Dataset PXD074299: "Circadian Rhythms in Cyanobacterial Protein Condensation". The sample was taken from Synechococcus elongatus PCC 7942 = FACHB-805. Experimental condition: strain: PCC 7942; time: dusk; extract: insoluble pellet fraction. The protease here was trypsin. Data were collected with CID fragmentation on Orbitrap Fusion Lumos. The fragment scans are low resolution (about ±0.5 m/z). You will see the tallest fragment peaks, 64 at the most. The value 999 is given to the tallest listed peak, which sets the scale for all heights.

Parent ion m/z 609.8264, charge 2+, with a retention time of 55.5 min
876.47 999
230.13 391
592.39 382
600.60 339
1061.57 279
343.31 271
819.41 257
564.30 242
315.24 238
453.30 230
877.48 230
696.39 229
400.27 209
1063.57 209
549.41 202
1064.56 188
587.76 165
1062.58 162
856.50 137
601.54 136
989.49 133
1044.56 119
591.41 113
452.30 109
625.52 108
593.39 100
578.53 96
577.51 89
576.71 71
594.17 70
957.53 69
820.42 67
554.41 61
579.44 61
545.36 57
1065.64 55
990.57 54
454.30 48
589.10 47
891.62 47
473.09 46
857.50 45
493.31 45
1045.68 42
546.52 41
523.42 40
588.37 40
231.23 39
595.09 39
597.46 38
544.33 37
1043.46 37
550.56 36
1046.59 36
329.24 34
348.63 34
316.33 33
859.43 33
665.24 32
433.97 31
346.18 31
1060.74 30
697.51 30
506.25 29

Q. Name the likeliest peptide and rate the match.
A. (+229.16)-IGPGAAC(+57.02)TSR
Estimated probability: 0.99
Other possibilities: n/a

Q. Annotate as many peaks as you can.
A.
y9: 876.47
precursor-H2O²⁺: 600.60
b1: 343.31
y8: 819.41
a1: 315.24
y9 isotope: 877.48
b6: 696.39
b2: 400.27
b7: 856.50
b9: 1044.56
b5: 625.52
b8: 957.53
y8 isotope: 820.42
b4: 554.41
b7 isotope: 857.50
b9 isotope: 1045.68
a5: 597.46
y9-NH3: 859.43
y6: 665.24
y3-NH3: 346.18
b6 isotope: 697.51
y4-NH3: 506.25

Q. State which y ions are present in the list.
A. y6, y8 and y9.

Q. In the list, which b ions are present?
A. b1, b2, b4, b5, b6, b7, b8 and b9.